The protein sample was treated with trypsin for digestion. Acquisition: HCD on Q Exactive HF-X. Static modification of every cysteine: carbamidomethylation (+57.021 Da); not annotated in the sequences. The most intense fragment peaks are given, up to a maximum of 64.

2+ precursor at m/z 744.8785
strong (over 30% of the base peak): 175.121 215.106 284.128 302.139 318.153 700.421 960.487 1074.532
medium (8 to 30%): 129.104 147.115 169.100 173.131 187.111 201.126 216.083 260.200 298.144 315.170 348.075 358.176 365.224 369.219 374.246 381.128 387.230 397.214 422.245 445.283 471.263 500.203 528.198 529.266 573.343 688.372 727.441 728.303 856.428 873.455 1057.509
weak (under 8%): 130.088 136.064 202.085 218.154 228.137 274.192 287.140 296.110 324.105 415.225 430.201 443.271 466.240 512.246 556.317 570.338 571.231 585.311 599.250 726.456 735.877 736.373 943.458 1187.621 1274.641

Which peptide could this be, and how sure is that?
{"VDSLNSQGDQANLK": "confident, 99%"}

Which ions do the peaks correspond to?
y(1)-H2O 129.104 | y(1)-NH3 130.088 | y(1) 147.115 | SL-CO internal 173.131 | a(2) 187.111 | SL internal 201.126 | NS internal 202.085 | b(2) 215.106 | LN internal 228.137 | y(2) 260.200 | b(3)-H2O 284.128 | b(3) 302.139 | SLN internal 315.170 | y(3) 374.246 | a(4) 387.230 | b(4)-H2O 397.214 | b(4) 415.225 | DSLN internal 430.201 | y(4) 445.283 | b(5)-NH3 512.246 | b(5) 529.266 | y(5)-NH3 556.317 | y(5) 573.343 | y(11)-H2O²⁺ 585.311 | y(6) 688.372 | precursor-H2O²⁺ 735.877 | precursor-H2O²⁺ 13C 736.373 | y(8)-NH3 856.428 | y(8) 873.455 | y(9)-NH3 943.458 | y(9) 960.487 | y(10)-NH3 1057.509 | y(10) 1074.532 | y(11) 1187.621 | y(12) 1274.641

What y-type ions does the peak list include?
y1, y2, y3, y4, y5, y6, y8, y9, y10, y11 and y12.

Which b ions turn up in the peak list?
b2, b3, b4 and b5.

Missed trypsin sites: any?
No.